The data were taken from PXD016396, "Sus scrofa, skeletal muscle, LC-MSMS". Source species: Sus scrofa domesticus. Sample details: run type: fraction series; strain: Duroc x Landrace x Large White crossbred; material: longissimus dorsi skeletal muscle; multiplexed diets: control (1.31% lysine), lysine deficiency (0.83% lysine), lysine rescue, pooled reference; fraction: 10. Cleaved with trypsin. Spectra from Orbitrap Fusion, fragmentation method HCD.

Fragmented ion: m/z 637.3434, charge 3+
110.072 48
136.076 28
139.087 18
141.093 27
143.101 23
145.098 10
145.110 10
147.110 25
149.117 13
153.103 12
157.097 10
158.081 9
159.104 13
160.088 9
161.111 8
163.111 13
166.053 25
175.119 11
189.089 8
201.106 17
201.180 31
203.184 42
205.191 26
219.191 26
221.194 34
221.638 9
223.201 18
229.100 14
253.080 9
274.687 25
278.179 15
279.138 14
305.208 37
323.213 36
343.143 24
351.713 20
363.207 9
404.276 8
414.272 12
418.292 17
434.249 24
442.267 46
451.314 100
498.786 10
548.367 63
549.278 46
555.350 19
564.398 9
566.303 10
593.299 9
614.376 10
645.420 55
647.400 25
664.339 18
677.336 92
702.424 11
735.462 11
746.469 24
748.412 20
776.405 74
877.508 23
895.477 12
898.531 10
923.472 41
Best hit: (+304.21)-EDQVFPMNPPK(+304.21)
Confidence: high
Modifications: an iTRAQ 8-plex tag on the N-terminus and an iTRAQ 8-plex tag on K11
Molecular formula: C72[13C]14H136N20[15N]2O24S
Theoretical neutral mass: 1909.0229 Da
Error: -7.6 ppm
Explained intensity: 40%
Cleavages seen: 8 of 10
Measured neutral mass: 1909.008 Da
Residues the ladder does not order: P6-N8
Peak identities: y2++ = 274.687, y3++ = 323.213, internal PMN = 343.143, b1 = 434.249, y1 = 451.314, y2 = 548.367, b2 = 549.278, y3 = 645.420, b3 = 677.336, a4 = 748.412, b4 = 776.405, a5 = 895.477, b5 = 923.472